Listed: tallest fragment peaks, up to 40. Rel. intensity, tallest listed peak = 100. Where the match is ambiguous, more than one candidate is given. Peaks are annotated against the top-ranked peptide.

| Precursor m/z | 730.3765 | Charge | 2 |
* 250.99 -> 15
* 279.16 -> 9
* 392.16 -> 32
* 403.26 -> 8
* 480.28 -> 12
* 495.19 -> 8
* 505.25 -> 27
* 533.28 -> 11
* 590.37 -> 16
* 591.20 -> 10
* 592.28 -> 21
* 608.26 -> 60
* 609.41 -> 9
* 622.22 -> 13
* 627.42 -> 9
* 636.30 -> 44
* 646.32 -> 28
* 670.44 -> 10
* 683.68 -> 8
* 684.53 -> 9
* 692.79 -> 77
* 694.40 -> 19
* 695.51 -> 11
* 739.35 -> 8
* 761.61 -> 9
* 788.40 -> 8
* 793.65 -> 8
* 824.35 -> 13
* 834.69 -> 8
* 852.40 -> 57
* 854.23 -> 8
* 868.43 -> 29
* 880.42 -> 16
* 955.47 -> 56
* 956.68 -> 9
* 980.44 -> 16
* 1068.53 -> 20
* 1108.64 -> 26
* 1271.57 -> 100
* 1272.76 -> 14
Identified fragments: 250.99 -> a2 | 279.16 -> b2 | 392.16 -> b3 | 480.28 -> y4 | 505.25 -> b4 | 592.28 -> b5 | 608.26 -> y5 | 609.41 -> y5 isotope | 739.35 -> b6 | 852.40 -> b7 | 868.43 -> y7 | 955.47 -> y8 | 980.44 -> b8 | 1068.53 -> y9 | 1108.64 -> b9 | 1271.57 -> b10 | 1272.76 -> b10 isotope
Sequence: DYILSFIQQYLG
Probability: 99%
Other contenders: none close
Chemical formula: C70H102N14O20 | Theoretical neutral mass: 1458.7395 Da | Precursor error: -0.7 ppm | Share of listed intensity explained: 59% | Bonds covered: 9 of 11 | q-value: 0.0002 | Measured neutral mass: 1458.738 Da

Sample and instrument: The sample analysed here came from Schizosaccharomyces pombe OY26. The sample: strain: oy26; material: whole cell lysate; extract: in-gel digest with AspN. Protease used: Asp-N. MS/MS on LTQ Orbitrap Elite, fragmentation by CID. The fragment scans are low resolution (about ±0.5 m/z).